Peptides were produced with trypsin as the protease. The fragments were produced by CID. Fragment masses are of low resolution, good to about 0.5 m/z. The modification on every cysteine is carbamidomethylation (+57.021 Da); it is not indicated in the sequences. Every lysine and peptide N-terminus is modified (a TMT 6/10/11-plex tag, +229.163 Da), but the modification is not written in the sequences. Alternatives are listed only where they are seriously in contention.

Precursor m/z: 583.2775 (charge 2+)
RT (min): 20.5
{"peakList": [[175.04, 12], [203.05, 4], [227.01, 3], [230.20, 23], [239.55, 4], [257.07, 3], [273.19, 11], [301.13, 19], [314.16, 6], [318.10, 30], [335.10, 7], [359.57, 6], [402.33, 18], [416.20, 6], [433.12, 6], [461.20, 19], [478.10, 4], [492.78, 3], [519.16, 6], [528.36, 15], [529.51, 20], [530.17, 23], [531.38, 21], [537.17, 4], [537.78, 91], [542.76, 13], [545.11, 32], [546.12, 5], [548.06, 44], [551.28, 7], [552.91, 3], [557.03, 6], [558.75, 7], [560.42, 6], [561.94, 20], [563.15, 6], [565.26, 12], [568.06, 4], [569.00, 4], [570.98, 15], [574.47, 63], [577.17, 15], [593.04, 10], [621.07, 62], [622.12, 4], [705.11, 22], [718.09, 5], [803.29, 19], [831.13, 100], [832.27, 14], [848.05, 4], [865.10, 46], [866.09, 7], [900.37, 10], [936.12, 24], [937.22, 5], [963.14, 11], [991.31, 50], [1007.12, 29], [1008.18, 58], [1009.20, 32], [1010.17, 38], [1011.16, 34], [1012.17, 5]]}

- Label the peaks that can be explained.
  175.04	y1 +R
335.10	y2 +C
545.11	y4 +PI
705.11	y5 +C
865.10	y6 +C
301.13	b1 +A
461.20	b2 +C
621.07	b3 +C
718.09	b4 +P
831.13	b5 +I
991.31	b6 +C
593.04	a3
803.29	a5
273.19	a1 or y4++
574.47	prec-H2O++
546.12	y4 13C
622.12	b3 13C
832.27	b5 13C
866.09	y6 13C

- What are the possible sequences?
    ACCPICR	near certain